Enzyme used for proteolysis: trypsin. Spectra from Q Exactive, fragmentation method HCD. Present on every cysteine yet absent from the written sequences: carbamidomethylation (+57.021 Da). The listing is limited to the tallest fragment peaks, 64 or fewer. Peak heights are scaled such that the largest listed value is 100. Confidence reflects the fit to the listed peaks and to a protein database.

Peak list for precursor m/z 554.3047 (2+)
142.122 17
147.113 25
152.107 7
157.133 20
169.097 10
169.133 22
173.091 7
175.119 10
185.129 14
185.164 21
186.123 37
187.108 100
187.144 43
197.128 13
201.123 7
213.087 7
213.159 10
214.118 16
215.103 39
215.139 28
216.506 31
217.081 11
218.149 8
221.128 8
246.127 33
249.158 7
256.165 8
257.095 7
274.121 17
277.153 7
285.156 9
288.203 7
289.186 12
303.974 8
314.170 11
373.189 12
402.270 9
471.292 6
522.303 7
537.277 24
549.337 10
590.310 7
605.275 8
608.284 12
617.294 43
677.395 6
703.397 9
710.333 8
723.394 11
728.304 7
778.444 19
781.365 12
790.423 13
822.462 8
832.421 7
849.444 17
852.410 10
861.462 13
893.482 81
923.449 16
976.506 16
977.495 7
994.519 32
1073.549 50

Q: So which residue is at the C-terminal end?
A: It is lysine (K).

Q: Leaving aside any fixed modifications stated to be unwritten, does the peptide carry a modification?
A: No reportable modification.

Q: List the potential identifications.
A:
* LTDTQFLAAK, 99%

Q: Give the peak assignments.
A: a2 at 187.144 | y9 at 994.519 | b2 at 215.139 | y1 at 147.113 | y7 at 778.444 | y9-H2O at 976.506 | b2-H2O at 197.128 | y3 at 289.186 | y5 at 549.337 | y4 at 402.270 | y2 at 218.149 | internal-LAA at 256.165 | y9-NH3 at 977.495 | y2-NH3 at 201.123 | y6 at 677.395

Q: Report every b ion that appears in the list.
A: b2.

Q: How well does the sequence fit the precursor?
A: m/z (calc) = 554.3059; error = -2.1 ppm.

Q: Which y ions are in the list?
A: y1, y2, y3, y4, y5, y6, y7 and y9.